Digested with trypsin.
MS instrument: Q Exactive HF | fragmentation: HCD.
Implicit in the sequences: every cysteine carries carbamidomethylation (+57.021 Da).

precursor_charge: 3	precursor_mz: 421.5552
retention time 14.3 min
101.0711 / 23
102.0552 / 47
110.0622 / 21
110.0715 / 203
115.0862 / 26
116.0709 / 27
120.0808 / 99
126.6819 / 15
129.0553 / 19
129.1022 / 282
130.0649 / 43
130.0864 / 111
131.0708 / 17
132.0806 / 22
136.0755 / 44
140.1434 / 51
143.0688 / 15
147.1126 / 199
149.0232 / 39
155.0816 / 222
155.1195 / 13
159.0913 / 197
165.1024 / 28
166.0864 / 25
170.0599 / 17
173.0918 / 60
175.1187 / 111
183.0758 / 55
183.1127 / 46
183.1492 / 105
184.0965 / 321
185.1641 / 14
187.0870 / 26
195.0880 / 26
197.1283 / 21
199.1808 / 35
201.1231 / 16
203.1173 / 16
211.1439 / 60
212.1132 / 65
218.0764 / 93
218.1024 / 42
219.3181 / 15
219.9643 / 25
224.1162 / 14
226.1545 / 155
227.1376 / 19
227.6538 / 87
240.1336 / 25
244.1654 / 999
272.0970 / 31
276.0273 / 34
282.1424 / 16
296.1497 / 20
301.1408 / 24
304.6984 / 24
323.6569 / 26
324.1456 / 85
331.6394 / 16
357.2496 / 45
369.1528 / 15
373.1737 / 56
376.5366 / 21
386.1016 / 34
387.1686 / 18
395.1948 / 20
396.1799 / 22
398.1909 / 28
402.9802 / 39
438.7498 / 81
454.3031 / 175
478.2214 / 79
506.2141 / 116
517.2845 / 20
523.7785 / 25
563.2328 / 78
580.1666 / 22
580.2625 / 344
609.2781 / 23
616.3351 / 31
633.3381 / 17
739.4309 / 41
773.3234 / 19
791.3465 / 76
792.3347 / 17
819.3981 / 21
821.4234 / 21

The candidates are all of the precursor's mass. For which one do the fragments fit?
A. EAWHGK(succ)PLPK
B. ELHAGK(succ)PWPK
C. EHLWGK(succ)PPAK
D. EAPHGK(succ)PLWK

(A)
Matched b and y ions stand at 8 for A, 2 for B, 1 for C and 2 for D.

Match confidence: secure
Marked peaks: a1 (102.0552), imm. H (110.0715), y1-H2O (129.1022), y1-NH3 (130.0864), y1 (147.1126), imm. W (159.0913), a2 (173.0918), b2-H2O (183.0758), internal PL-CO (183.1492), internal HG (195.0880), internal PL (211.1439), y2-H2O (226.1545), y2-NH3 (227.1376), y4 2+ (227.6538), y2 (244.1654), internal WH-CO (296.1497), internal WH (324.1456), y3 (357.2496), b3-H2O (369.1528), b3 (387.1686), b6-H2O 2+ (396.1799), y7 2+ (438.7498), y4 (454.3031), b4-H2O (506.2141), b5-H2O (563.2328), internal WHGK(succ) (609.2781), y6 (739.4309), b6-H2O (791.3465), b6-NH3 (792.3347)